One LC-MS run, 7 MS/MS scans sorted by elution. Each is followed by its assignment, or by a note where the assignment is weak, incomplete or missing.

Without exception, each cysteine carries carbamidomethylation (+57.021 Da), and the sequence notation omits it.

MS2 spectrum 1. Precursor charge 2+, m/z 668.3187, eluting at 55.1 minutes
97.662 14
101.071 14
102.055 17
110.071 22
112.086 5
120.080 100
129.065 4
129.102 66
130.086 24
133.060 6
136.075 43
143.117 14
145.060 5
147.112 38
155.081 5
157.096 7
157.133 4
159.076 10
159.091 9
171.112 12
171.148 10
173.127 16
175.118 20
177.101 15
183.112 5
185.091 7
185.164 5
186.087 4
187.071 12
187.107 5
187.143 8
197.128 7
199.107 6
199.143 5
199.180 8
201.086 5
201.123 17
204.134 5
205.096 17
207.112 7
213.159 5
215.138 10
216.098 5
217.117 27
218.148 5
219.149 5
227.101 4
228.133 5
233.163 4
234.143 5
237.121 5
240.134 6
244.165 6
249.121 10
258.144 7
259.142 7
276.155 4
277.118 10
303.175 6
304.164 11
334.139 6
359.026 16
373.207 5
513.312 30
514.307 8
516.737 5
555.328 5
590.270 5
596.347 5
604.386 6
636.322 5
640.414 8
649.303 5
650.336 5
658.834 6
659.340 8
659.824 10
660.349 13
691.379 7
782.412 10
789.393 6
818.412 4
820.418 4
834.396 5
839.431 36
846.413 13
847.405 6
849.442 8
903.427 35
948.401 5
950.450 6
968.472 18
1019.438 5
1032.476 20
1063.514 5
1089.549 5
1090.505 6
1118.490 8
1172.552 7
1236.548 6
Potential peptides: {"VGFEGGQ(+0.98)M(+15.99)PLQR": "99%"}
Fragment ions: {"175.118": "y1", "303.175": "y2", "513.312": "y4", "660.349": "y5", "789.393": "y6", "846.413": "y7", "903.427": "y8", "1032.476": "y9", "516.737": "y9^2+", "590.270": "y10^2+", "1236.548": "y11", "157.096": "b2", "304.164": "b3", "596.347": "y5-64", "782.412": "y7-64", "839.431": "y8-64", "968.472": "y9-64", "129.102": "a2", "636.322": "prec-64^2+", "334.139": "GFE internal", "101.071": "immonium Q", "102.055": "immonium E", "112.086": "immonium R-17", "120.080": "immonium F"}

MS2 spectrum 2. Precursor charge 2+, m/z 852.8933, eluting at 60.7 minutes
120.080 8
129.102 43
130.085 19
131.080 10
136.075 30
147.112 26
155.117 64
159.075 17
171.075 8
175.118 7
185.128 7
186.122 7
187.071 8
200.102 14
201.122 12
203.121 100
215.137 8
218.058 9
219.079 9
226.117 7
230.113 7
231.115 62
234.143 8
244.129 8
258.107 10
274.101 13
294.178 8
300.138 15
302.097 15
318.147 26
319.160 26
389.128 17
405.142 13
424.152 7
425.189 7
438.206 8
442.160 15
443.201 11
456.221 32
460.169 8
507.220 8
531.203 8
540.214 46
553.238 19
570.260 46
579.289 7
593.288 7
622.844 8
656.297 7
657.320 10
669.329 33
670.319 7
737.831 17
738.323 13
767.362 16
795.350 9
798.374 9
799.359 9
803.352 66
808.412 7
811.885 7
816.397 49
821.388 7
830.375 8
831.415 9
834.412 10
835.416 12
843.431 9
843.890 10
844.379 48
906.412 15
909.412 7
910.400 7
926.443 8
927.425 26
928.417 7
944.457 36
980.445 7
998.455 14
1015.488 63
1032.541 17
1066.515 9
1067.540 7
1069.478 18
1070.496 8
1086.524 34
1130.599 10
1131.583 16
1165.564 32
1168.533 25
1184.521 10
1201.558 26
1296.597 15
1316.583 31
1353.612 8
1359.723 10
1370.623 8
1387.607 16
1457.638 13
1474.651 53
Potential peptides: {"VMSADDAAQFVNHGDK": "90%"}
Fragment ions: {"147.112": "y1", "319.160": "y3", "456.221": "y4", "570.260": "y5", "669.329": "y6", "816.397": "y7", "944.457": "y8", "1015.488": "y9", "1086.524": "y10", "1201.558": "y11", "1316.583": "y12", "1387.607": "y13", "1474.651": "y14", "737.831": "y14^2+", "803.352": "y15^2+", "231.115": "b2", "318.147": "b3", "129.102": "y1-18", "130.085": "y1-17", "244.129": "y2-18", "438.206": "y4-18", "553.238": "y5-17", "798.374": "y7-18", "799.359": "y7-17", "926.443": "y8-18", "927.425": "y8-17", "998.455": "y9-17", "1184.521": "y11-17", "1457.638": "y14-17", "300.138": "b3-18", "203.121": "a2", "843.890": "prec-18^2+", "844.379": "prec-17^2+", "131.080": "SA-28 internal", "159.075": "SA internal", "187.071": "AD internal", "200.102": "AQ internal", "219.079": "MS internal", "258.107": "DAA internal", "274.101": "SAD internal", "302.097": "ADD internal", "389.128": "SADD internal", "405.142": "MSAD internal", "120.080": "immonium F"}

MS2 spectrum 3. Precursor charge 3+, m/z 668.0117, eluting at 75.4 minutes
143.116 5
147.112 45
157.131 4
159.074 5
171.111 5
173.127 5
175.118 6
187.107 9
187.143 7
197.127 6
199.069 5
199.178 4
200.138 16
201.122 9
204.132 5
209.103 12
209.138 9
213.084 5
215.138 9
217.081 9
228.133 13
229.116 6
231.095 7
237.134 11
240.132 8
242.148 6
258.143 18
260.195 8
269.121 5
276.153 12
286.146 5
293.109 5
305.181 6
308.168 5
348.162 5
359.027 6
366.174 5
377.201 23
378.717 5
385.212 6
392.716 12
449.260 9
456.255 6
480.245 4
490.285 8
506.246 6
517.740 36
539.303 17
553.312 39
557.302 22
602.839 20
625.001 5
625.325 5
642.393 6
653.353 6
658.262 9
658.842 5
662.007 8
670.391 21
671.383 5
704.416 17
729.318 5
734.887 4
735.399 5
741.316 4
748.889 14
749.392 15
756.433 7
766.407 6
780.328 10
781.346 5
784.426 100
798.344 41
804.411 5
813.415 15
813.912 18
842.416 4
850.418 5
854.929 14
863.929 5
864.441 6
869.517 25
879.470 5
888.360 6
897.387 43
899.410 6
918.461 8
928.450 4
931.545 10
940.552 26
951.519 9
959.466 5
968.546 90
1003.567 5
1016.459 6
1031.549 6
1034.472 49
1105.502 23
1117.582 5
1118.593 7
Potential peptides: {"Q(+0.98)RGITINIAHVEYETEK": "90%"}
Fragment ions: {"147.112": "y1", "276.153": "y2", "377.201": "y3", "506.246": "y4", "798.344": "y6", "1034.472": "y8", "517.740": "y8^2+", "1105.502": "y9", "286.146": "b2", "456.255": "b4", "557.302": "b5", "670.391": "b6", "784.426": "b7", "392.716": "b7^2+", "449.260": "b8^2+", "968.546": "b9", "553.312": "b10^2+", "602.839": "b11^2+", "748.889": "b13^2+", "813.415": "b14^2+", "863.929": "b15^2+", "928.450": "b16^2+", "258.143": "y2-18", "780.328": "y6-18", "1016.459": "y8-18", "850.418": "y15-17^2+", "269.121": "b2-17", "653.353": "b6-17", "766.407": "b7-18", "951.519": "b9-17", "658.842": "b12-17^2+", "804.411": "b14-18^2+", "854.929": "b15-18^2+", "642.393": "a6", "756.433": "a7", "940.552": "a9", "662.007": "prec-18^3+", "143.116": "GI-28 internal", "171.111": "GI internal", "187.143": "IT-28 internal", "197.127": "IT-18 internal", "200.138": "IN-28 internal", "201.122": "VE-28 internal", "209.103": "AH internal", "209.138": "HV-28 internal", "213.084": "ET-18 internal", "215.138": "IT internal", "228.133": "IN internal", "229.116": "VE internal", "231.095": "ET internal", "237.134": "HV internal", "293.109": "EY internal", "308.168": "AHV internal", "348.162": "HVE-18 internal", "366.174": "HVE internal", "749.392": "b13^2+ isotope", "813.912": "b14^2+ isotope"}

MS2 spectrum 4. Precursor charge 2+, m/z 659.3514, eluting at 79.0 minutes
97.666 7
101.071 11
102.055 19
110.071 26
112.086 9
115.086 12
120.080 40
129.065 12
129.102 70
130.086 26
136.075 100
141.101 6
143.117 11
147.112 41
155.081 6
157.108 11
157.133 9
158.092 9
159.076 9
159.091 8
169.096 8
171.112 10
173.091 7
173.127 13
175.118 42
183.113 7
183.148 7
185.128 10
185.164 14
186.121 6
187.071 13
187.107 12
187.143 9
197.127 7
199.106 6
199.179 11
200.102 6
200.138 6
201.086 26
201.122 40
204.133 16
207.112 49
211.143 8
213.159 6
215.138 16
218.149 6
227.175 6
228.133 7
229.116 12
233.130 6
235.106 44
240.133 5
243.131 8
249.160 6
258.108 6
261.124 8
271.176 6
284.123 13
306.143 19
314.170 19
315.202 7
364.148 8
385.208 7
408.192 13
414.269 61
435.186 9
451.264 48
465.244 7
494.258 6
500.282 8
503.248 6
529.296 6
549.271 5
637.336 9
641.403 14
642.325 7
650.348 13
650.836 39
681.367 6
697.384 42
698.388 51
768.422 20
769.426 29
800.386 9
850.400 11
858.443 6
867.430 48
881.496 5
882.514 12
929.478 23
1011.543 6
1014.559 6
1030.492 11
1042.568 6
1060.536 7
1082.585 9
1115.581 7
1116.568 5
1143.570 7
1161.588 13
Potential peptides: {"AYAELAPADPLGK picked at isotope +2": "99%"}
Fragment ions: {"147.112": "y1", "204.133": "y2", "414.269": "y4", "529.296": "y5", "697.384": "y7", "768.422": "y8", "235.106": "b2", "306.143": "b3", "435.186": "b4", "129.102": "y1-18", "130.086": "y1-17", "186.121": "y2-18", "187.107": "y2-17", "207.112": "a2", "240.133": "APA internal", "284.123": "PAD internal", "314.170": "AEL internal", "364.148": "YAE internal", "385.208": "AELA internal", "494.258": "PADPL internal", "102.055": "immonium E", "136.075": "immonium Y", "698.388": "y7 isotope", "769.426": "y8 isotope"}

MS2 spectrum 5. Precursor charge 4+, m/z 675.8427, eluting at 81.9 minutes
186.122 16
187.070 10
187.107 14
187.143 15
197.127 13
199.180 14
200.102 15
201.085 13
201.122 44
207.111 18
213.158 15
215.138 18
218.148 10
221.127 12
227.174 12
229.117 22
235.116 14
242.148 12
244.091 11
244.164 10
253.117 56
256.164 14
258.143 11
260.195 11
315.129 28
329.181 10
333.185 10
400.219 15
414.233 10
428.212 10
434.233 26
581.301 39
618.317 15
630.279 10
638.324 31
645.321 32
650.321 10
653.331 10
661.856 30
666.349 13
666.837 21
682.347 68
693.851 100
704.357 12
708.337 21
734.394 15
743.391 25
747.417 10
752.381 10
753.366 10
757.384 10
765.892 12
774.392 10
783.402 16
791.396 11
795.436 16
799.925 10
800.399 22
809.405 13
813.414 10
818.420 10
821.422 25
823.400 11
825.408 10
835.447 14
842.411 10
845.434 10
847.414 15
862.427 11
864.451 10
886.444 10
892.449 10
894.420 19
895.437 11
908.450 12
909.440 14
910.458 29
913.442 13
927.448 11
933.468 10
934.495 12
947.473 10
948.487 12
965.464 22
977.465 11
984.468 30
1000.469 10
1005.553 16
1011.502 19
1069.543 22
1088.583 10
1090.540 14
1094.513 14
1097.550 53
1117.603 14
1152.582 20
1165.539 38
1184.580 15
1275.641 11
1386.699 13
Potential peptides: {"GKLDGYAM(+15.99)RAPVPTGSATDLTFTASR picked at isotope +1": "90%", "GKLDGYAMRAP(+15.99)VPTGSATDLTFTASR picked at isotope +1": "10%"}
Fragment ions (first sequence): {"333.185": "y3", "434.233": "y4", "581.301": "y5", "682.347": "y6", "795.436": "y7", "910.458": "y8", "1011.502": "y9", "186.122": "b2", "414.233": "b4", "1275.641": "b12", "638.324": "b12^2+", "765.892": "b15^2+", "809.405": "b16^2+", "895.437": "b18^2+", "842.411": "b25^3+", "892.449": "y8-18", "800.399": "b16-18^2+", "886.444": "b18-18^2+"}

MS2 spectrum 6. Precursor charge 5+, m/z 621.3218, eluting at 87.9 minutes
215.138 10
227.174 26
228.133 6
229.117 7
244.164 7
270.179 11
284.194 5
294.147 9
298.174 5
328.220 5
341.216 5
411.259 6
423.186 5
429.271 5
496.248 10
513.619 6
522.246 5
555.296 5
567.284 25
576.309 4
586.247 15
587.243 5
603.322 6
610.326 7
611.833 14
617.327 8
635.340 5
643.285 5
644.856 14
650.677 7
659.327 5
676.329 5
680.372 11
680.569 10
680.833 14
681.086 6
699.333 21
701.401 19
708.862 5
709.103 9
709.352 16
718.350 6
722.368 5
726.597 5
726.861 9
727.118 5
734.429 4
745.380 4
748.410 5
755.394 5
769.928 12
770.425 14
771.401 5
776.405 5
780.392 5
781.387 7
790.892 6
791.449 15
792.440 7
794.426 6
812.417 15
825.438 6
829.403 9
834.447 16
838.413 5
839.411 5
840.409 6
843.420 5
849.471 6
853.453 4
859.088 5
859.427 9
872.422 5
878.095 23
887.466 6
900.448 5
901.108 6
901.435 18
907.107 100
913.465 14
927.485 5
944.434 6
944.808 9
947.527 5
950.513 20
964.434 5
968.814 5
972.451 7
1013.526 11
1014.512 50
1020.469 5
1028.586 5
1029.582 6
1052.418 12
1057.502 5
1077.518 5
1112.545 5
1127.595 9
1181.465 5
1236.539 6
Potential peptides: {"VVALSGGYSREEADEHLARNPGLIASFSR picked at isotope +1": "90%"}
Fragment ions: {"496.248": "y4", "567.284": "y5", "680.372": "y6", "947.527": "y9", "644.856": "y12^2+", "701.401": "y13^2+", "769.928": "y14^2+", "513.619": "y14^3+", "927.485": "y17^2+", "859.088": "y23^3+", "878.095": "y24^3+", "907.107": "y25^3+", "944.808": "y26^3+", "270.179": "b3", "825.438": "y15-18^2+", "284.194": "VAL internal", "770.425": "y14^2+ isotope", "859.427": "y23^3+ isotope"}

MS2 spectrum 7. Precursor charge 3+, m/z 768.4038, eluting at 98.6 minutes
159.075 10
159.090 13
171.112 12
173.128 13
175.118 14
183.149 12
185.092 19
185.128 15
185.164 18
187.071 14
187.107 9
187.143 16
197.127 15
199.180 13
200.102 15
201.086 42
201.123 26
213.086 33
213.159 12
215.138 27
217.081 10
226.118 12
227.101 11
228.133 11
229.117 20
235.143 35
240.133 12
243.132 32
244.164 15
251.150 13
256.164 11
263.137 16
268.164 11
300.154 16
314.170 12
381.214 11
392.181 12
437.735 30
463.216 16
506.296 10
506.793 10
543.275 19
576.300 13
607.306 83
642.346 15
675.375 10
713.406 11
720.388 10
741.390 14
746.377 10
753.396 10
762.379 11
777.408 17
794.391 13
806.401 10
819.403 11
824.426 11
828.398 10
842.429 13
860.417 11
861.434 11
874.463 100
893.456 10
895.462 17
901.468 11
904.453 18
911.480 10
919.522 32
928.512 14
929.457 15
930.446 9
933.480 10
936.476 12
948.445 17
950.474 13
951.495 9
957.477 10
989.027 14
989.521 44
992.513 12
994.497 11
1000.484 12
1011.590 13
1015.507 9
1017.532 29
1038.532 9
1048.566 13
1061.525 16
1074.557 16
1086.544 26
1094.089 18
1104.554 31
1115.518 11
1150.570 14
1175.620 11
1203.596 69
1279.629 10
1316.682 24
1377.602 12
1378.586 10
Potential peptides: {"VYEAIVKGENIPDPGIPESFK picked at isotope +1": "70%", "VYEAIVKGEN(+0.98)IPDPGIPESFK": "25%"}
Fragment ions (first sequence): {"381.214": "y3", "607.306": "y5", "720.388": "y6", "777.408": "y7", "874.463": "y8", "437.735": "y8^2+", "1086.544": "y10", "263.137": "b2", "392.181": "b3", "463.216": "b4", "576.300": "b5", "675.375": "b6", "989.521": "b9", "911.480": "y17-18^2+", "543.275": "b10-18^2+", "235.143": "a2", "268.164": "PGI internal", "314.170": "EAI internal"}

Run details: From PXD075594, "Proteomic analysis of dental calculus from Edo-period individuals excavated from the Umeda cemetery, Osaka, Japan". Conditions of this sample: organism: Homo sapiens; material: dental calculus (archaeological). Peptides were produced with trypsin as the protease. Which instrument and fragmentation? Q Exactive Plus and HCD.